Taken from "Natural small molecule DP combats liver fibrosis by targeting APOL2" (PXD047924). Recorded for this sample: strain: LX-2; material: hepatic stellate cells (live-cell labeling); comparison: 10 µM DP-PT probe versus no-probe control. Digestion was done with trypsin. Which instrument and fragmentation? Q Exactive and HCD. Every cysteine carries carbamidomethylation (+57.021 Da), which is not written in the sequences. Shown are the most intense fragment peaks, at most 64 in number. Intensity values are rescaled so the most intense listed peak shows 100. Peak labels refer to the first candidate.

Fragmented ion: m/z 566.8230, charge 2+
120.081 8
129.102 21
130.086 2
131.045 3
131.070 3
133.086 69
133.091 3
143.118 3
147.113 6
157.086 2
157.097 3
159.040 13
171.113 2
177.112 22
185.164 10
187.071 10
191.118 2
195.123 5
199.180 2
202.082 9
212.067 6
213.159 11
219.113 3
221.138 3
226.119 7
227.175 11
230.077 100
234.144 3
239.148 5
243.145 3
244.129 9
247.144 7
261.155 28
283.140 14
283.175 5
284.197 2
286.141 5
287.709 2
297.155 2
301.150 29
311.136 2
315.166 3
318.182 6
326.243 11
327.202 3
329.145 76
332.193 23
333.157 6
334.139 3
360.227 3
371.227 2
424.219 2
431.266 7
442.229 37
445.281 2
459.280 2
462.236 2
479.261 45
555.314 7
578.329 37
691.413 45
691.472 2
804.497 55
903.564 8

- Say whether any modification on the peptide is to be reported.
  Yes, the peptide carries carbamylation on the N-terminus.

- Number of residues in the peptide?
  Residues: 10.

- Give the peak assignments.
  147.11 is y1, 261.16 is y2, 332.19 is y3, 479.26 is y4, 578.33 is y5, 691.41 is y6, 804.50 is y7, 903.56 is y8, 159.04 is b1, 230.08 is b2, 329.15 is b3, 442.23 is b4, 555.31 is b5, 129.10 is y1-H2O, 130.09 is y1-NH3, 243.15 is y2-H2O, 244.13 is y2-NH3, 315.17 is y3-NH3, 462.24 is y4-NH3, 212.07 is b2-H2O, 311.14 is b3-H2O, 424.22 is b4-H2O, 131.05 is a1, 202.08 is a2, 301.15 is a3, 143.12 is AV-CO internal, 171.11 is AV internal, 185.16 is VL-CO internal, 191.12 is FA-CO internal, 199.18 is LL-CO internal, 213.16 is VL internal, 219.11 is FA internal, 227.18 is LL internal, 247.14 is VF internal, 284.20 is AVL internal, 318.18 is VFA internal, 326.24 is VLL internal, 333.16 is FAN internal, 360.23 is LVF internal, 431.27 is LVFA internal, 120.08 is immonium F

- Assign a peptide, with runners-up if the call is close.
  {"[+43.0058]-DAVLLVFANK": "probable"}

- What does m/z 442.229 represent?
  Peak m/z 442.229 -> b4: the first 4 residues (DAVL), charge 1+.